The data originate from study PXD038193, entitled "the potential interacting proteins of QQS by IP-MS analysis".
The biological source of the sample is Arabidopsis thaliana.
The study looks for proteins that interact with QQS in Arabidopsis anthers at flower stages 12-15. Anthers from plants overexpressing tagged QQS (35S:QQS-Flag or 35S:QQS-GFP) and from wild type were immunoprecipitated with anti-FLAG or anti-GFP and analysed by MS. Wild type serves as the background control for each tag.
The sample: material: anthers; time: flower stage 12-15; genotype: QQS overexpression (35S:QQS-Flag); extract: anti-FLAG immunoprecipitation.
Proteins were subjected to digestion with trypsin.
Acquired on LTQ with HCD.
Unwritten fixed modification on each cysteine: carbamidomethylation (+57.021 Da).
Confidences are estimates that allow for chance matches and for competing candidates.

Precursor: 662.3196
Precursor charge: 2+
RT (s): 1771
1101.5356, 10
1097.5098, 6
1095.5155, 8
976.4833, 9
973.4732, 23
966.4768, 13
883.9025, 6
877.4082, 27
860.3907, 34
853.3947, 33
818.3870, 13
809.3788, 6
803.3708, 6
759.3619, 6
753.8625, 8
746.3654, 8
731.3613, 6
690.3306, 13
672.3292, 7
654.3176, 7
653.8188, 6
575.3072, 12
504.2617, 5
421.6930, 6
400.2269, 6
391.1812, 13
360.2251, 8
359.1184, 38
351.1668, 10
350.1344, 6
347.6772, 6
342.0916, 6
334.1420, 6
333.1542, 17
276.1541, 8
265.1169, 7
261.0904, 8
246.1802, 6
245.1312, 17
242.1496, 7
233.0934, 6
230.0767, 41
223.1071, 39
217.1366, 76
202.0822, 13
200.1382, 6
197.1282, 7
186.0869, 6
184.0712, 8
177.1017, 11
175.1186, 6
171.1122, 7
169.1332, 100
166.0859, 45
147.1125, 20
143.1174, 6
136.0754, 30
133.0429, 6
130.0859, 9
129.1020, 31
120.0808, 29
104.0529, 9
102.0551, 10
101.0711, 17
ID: KLADNCTGLQGF (prob. 0.85)
Matched intensity: 25% | Bond coverage: 5 of 11 | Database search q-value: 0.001 | Cleavage: one end was not made by the enzyme | Stretches of unproven order: K1-T7
Identified fragments: 101.0711 (immonium Q), 120.0808 (immonium F), 133.0429 (immonium C(cam)), 166.0859 (y1), 223.1071 (y2), 333.1542 (y3-18), 334.1420 (y3-17), 351.1668 (y3), 421.6930 (b8-18^2), 803.3708 (b7), 860.3907 (b8), 973.4732 (b9), 1101.5356 (b10)